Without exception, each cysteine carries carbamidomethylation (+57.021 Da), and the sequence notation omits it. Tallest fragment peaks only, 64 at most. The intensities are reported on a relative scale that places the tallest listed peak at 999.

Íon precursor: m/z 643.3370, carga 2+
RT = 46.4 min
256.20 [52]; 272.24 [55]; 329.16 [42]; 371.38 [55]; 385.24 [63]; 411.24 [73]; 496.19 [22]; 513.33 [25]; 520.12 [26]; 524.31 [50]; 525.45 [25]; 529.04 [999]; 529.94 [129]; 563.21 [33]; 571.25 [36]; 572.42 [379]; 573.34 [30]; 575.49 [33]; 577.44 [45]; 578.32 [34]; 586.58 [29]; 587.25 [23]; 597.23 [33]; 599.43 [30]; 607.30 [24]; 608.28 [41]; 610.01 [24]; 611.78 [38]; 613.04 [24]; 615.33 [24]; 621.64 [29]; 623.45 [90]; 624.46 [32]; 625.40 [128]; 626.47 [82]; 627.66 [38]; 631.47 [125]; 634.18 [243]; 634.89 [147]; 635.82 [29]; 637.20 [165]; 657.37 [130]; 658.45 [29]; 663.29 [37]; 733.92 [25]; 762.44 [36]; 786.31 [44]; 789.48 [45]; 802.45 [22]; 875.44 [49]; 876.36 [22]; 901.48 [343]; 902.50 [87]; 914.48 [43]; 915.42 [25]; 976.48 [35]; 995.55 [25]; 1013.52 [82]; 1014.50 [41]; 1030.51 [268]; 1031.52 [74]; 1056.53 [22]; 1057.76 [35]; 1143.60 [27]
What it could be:
1. AAIEN(deam)YVLTYK (99%)
Elemental formula: C60H92N12O19
Share of listed intensity explained: 40%
Cleavages seen: 7 of 10
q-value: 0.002
Source protein: Tenascin-R (Tnr, Q8BYI9)
Location: 1066-1076
Protein's organism: Mus musculus
Observed mass: 1284.659 Da
Peaks accounted for: {"572.42": "y9^2", "901.48": "y7", "1030.51": "y8", "634.18": "parent-H2O^2", "623.45": "y5", "902.50": "y7 isotope", "1013.52": "y8-NH3", "1031.52": "y8 isotope", "411.24": "y3", "385.24": "b4", "256.20": "b3", "524.31": "y4", "875.44": "b8", "1014.50": "y8-NH3 isotope", "663.29": "b6", "762.44": "b7", "976.48": "b9", "624.46": "y5 isotope", "1143.60": "y9", "876.36": "b8 isotope"}

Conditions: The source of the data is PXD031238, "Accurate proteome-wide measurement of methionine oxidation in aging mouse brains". The sample is from Mus musculus. Proteolysis: trypsin. MS instrument: Orbitrap Fusion Lumos | fragmentation: CID. The fragment scans are low resolution (about ±0.5 m/z).